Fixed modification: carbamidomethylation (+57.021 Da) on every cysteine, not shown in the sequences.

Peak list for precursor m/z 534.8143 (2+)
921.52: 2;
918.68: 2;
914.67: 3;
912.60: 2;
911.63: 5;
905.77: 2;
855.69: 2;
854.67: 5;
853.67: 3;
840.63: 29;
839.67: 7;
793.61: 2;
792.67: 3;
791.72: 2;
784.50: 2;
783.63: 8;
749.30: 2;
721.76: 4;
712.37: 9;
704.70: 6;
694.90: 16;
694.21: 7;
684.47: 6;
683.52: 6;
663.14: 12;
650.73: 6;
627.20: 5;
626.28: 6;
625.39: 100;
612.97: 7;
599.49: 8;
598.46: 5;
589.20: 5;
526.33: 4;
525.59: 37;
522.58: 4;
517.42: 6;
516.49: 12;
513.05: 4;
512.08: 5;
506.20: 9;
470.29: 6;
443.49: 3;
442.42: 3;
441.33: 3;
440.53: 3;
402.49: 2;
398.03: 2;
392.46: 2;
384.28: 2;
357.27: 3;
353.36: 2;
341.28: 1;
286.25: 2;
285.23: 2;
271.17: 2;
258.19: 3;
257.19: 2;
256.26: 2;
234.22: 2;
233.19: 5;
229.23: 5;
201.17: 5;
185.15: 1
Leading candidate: VEGALAM[+15.9949]ILK[+8.0142]
How sure: high
Mass error: +0.0 ppm | Intensity explained: 28% | Cleavages seen: 5 of 9 | Protein match: Formate--tetrahydrofolate ligase (fhs, A6QHR5) | Order not shown by the fragments: V1-E2, A6-L9
Labelled peaks: 201.17 a2, 229.23 b2, 258.19 a3, 286.25 b3, 357.27 b4, 470.29 b5, 525.59 precursor-18^2, 599.49 y5, 712.37 y6, 783.63 y7, 784.50 y7 isotope, 840.63 y8, 914.67 b9

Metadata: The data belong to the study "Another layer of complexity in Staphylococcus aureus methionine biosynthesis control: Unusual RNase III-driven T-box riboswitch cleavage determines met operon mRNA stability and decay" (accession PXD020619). The sample derives from Staphylococcus aureus subsp. aureus str. Newman. Recorded for this sample: strain: Newman; material: cells; medium: chemically defined medium without methionine; treatment: methionine addition after methionine deprivation; dose: 10 mM methionine. Enzyme: trypsin. The fragment scans are low resolution (about ±0.5 m/z).